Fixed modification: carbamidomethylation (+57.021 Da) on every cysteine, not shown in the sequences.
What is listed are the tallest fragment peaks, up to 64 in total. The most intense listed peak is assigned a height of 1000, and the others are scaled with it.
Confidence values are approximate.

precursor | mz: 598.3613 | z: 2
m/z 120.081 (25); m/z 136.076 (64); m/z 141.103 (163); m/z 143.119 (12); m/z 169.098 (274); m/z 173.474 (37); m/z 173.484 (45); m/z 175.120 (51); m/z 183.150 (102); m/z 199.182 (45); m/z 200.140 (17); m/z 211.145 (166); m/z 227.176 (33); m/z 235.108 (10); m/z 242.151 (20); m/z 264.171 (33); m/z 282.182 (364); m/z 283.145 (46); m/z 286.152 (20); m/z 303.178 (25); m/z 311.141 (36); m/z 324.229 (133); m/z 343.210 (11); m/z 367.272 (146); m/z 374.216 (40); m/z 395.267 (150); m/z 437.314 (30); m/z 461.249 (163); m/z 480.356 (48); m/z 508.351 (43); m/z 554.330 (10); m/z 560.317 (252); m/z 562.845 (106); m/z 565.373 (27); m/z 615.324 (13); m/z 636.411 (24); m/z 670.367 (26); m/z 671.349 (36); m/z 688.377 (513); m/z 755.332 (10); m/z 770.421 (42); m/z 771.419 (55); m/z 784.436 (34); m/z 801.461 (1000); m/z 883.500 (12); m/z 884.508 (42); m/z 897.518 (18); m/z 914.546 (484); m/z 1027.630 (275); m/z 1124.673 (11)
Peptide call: APLILQVSAGAR (0.99)
Error: -0.3 ppm; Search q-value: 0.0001; From protein: fructose-bisphosphate aldolase (fba, Q72A54); Position in protein: 43-54; Protein's organism: Nitratidesulfovibrio vulgaris; Measured neutral mass: 1194.708 Da; Order not shown by the fragments: G10-A11
Matched peaks: 141.103 (a(2)+) | 169.098 (b(2)+) | 175.120 (y(1)+) | 183.150 (int. PL-CO) | 199.182 (int. LI-CO) | 211.145 (int. PL) | 227.176 (int. LI) | 242.151 (int. LQ) | 264.171 (b(3)-H2O+) | 282.182 (b(3)+) | 286.152 (y(3)-NH3+) | 303.178 (y(3)+) | 324.229 (int. PLI) | 367.272 (a(4)+) | 374.216 (y(4)+) | 395.267 (b(4)+) | 437.314 (int. PLIL) | 461.249 (y(5)+) | 480.356 (a(5)+) | 508.351 (b(5)+) | 554.330 (y(11)-NH3++) | 560.317 (y(6)+) | 562.845 (y(11)++) | 565.373 (int. PLILQ) | 636.411 (b(6)+) | 670.367 (y(7)-H2O+) | 671.349 (y(7)-NH3+) | 688.377 (y(7)+) | 784.436 (y(8)-NH3+) | 801.461 (y(8)+) | 897.518 (y(9)-NH3+) | 914.546 (y(9)+) | 1027.630 (y(10)+) | 1124.673 (y(11)+)

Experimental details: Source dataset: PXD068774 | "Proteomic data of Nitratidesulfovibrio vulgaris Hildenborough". This one is from Nitratidesulfovibrio vulgaris str. Hildenborough. The study examines how the sulfonamide antibiotic sulfamethoxazole (SMX) affects the physiology and proteome of the sulfate-reducing bacterium Nitratidesulfovibrio vulgaris Hildenborough, which transforms SMX anaerobically. Triplicate cultures grown on hydrogen plus acetate with sulfate, with or without 100 µM SMX, and SMX cultures grown with lactate and sulfate were harvested in stationary phase for label-free shotgun proteomics. Enzymatic digestion was performed using trypsin. MS/MS on Orbitrap Fusion, fragmentation by HCD.